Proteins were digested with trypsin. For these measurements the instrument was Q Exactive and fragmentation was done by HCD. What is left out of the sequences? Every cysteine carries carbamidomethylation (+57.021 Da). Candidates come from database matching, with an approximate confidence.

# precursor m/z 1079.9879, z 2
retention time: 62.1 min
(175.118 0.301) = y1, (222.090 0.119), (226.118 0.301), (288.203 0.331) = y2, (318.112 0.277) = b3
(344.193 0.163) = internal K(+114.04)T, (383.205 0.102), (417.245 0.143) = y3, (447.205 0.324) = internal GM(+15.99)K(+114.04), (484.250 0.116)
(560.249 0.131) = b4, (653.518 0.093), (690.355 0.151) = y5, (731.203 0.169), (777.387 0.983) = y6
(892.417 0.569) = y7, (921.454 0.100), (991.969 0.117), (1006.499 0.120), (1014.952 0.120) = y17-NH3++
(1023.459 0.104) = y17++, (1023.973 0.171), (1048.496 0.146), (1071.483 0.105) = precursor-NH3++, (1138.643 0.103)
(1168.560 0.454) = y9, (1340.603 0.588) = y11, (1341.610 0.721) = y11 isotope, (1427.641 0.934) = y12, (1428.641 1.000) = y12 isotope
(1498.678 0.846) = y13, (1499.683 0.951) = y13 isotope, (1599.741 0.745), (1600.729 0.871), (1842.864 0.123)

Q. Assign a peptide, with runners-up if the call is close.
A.
- (+42.01)-AGM(+15.99)K(+114.04)TASGDYIDSSWELR (confident, 99%)